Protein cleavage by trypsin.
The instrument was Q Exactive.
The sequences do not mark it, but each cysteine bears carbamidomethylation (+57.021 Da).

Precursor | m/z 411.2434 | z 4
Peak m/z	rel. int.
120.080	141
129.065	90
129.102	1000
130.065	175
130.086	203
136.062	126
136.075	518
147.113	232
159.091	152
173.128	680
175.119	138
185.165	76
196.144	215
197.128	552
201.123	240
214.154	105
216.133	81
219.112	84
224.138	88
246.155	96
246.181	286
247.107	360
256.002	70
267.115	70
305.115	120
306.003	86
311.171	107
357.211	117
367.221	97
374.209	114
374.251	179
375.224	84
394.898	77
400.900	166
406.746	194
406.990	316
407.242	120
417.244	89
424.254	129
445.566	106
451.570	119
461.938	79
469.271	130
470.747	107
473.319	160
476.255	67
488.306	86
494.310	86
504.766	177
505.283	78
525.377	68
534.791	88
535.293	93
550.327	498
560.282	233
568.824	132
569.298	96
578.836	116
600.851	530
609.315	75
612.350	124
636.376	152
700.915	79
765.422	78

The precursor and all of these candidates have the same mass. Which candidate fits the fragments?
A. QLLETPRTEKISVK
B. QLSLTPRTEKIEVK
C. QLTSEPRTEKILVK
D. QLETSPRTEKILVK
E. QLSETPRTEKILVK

B
Matched b and y ions by option: 4 for A, 9 for B, 3 for C, 4 for D and 3 for E.

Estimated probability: 99%
Fragment annotation: y1 (147.113), y2 (246.181), y3 (375.224), y4 (488.306), y9^2 (550.327), y9^3 (367.221), y10^2 (600.851), y10^3 (400.900), y12^2 (700.915), y1-H2O (129.102), y1-NH3 (130.086), y3-H2O (357.211), b2-H2O (224.138), b3-H2O (311.171), b4-H2O (424.254), b10-H2O^2 (568.824), a2 (214.154), p-H2O^4 (406.746), p-NH3^4 (406.990), internal PRTEK (612.350), p-NH3^4+i (407.242)